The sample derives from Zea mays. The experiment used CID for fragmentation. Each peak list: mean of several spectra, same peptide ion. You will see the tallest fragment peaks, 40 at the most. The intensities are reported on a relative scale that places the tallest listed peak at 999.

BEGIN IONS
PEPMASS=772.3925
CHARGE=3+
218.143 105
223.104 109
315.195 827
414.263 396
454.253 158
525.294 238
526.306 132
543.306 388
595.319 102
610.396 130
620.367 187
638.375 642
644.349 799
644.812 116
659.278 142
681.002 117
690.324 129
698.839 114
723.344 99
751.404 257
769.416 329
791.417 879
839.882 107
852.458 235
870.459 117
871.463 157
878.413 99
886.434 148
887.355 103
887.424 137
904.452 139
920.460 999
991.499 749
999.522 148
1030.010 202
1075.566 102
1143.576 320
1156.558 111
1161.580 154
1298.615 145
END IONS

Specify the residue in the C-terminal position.
K, lysine.

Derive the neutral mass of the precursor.
Evaluating 3 × (m/z − 1.00728) gives 2314.156 Da.

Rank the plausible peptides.
VGTPVALMTFGSYAEFTEVPAK
Confidence: 99%
Lower-ranked matches: -

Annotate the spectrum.
218.143 is y(2); 315.195 is y(3); 414.263 is y(4); 454.253 is b(5); 525.294 is b(6); 526.306 is b(6) M+1; 543.306 is y(5); 620.367 is b(7)-H2O; 638.375 is b(7); 644.349 is y(6); 723.344 is y(13)++; 751.404 is b(8)-H2O; 769.416 is b(8); 791.417 is y(7); 852.458 is b(9)-H2O; 870.459 is b(9); 920.460 is y(8); 991.499 is y(9); 999.522 is b(10)-H2O; 1143.576 is b(12)-H2O; 1161.580 is b(12); 1298.615 is y(12)

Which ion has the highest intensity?
The annotation at m/z 920.460 is y(8), which stands for the last 8 residues (EFTEVPAK), charge 1+.

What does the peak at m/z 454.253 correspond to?
Assignment for m/z 454.253: b(5), i.e. the first 5 residues (VGTPV), charge 1+.

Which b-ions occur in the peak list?
b5, b6, b7, b8, b9 and b12.

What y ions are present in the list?
y2, y3, y4, y5, y6, y7, y8, y9, y12 and y13.